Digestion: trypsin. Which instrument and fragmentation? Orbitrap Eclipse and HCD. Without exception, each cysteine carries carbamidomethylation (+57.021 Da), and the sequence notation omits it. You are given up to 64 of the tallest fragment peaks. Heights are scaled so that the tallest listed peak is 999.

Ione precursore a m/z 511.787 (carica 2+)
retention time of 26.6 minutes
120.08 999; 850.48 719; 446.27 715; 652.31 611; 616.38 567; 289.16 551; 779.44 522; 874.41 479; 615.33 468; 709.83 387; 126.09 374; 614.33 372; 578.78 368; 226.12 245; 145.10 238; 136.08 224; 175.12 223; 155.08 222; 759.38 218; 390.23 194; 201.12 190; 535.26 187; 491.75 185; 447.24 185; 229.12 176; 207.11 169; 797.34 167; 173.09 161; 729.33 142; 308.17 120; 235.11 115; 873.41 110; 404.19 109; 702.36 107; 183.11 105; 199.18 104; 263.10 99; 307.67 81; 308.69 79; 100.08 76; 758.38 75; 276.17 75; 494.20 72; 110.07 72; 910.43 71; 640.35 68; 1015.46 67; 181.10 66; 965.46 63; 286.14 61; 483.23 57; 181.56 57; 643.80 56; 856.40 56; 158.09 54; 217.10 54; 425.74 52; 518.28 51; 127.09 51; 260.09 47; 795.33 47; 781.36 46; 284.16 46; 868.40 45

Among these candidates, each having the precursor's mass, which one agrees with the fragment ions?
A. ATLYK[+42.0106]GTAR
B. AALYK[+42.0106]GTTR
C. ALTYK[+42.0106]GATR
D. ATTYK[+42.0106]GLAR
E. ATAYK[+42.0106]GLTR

E, which is ATAYK[+42.0106]GLTR. How many b and y ions match? 4 for A, 2 for B, 2 for C, 4 for D and 10 for E.

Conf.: almost certain
Fragment matches: y7 (850.48) | y4 (446.27) | y5 (616.38) | y6 (779.44) | imm(K(ac)-NH3) (126.09) | b3-H2O (226.12) | a2 (145.10) | imm(Y) (136.08) | y1 (175.12) | b2-H2O (155.08) | y6++ (390.23) | b2 (173.09) | y5++ (308.69) | y2 (276.17) | y1-NH3 (158.09) | y7++ (425.74)